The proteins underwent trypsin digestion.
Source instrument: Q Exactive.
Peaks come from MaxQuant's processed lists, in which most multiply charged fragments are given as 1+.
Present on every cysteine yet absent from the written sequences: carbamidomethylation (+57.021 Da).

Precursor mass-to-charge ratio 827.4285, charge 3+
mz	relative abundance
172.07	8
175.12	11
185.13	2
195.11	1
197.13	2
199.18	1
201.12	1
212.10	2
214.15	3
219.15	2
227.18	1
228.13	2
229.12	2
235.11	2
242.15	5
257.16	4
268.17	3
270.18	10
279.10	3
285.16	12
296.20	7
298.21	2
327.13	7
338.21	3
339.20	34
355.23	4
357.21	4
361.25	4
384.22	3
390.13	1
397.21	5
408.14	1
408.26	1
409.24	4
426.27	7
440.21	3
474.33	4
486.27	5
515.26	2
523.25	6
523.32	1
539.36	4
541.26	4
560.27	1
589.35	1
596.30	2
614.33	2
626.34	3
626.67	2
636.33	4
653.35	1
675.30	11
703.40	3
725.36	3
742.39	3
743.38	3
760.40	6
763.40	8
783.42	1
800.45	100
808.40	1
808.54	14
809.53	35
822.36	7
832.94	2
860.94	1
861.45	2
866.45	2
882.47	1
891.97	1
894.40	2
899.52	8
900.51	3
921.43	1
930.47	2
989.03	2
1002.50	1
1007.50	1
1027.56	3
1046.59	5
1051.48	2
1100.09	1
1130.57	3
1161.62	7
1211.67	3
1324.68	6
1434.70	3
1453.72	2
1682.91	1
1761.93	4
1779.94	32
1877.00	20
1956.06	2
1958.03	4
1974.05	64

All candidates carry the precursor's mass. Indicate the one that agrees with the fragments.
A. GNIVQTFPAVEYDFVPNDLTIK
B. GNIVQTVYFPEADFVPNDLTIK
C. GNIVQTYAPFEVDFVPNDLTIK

A
The matched b and y ions number 17 for A, 12 for B and 12 for C.

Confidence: 0.99
Marked peaks:
800.45  y7
285.16  b3
675.30  int PAVEYD
899.52  y8
172.07  b2
1161.62  y10
327.13  int PND
760.40  b7
1324.68  y11
1046.59  y9
397.21  int PAVE
257.16  a3
361.25  y3
541.26  int PNDLT
474.33  y4
384.22  b4
743.38  b7-NH3
1434.70  b13
742.39  b7-H2O
440.21  int PNDL
1027.56  b10
268.17  int PAV
703.40  y6
1453.72  y12
596.30  b6-NH3
783.42  y7-NH3
390.13  int EYD-H2O
408.14  int EYD
589.35  y5
560.27  int PAVEY
860.94  y15++